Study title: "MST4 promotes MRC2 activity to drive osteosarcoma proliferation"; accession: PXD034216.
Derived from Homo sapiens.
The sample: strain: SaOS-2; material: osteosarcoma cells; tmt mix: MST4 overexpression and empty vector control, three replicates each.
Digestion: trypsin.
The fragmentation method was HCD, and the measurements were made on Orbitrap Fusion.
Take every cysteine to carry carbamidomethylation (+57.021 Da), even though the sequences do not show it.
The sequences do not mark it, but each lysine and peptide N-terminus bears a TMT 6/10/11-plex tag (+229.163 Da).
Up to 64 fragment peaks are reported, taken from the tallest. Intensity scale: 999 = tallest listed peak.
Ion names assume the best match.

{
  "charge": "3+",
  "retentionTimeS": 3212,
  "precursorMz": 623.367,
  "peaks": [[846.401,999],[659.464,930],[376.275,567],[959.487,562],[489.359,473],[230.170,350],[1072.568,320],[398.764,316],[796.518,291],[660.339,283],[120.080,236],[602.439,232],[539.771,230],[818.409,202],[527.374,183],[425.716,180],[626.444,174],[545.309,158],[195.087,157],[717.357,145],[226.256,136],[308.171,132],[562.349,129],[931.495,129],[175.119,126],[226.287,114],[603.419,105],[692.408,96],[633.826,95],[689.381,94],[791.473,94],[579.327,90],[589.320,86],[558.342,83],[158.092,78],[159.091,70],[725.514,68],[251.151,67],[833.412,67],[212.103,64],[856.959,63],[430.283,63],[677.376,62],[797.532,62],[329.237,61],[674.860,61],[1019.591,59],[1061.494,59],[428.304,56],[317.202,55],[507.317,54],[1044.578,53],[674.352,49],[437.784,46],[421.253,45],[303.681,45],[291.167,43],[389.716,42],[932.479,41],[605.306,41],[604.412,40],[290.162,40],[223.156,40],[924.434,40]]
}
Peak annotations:
* 376.275 = y1+
* 489.359 = y2+
* 602.439 = y3+
* 659.464 = y4+
* 796.518 = y5+
* 398.764 = y5++
* 317.202 = b1+
* 430.283 = b2+
* 545.309 = b3+
* 660.339 = b4+
* 717.357 = b5+
* 846.401 = b6+
* 959.487 = b7+
* 1072.568 = b8+
* 633.826 = b10++
* 818.409 = a6+
* 931.495 = a7+
* 1044.578 = a8+
* 195.087 = HG internal
* 223.156 = LH-CO internal
* 251.151 = LH internal
* 308.171 = LHG internal
* 421.253 = LLHG internal
* 230.170 = tag ion
Candidate: SIDDGELLHGILK
Confidence: 99%
Could also be: none in contention
Molecular formula: C78[13C]8H144N18[15N]2O25
Theoretical neutral mass: 1867.0821 Da
Bonds covered: 12 of 12
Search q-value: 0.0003
Organism: Homo sapiens
Neutral mass: 1867.079 Da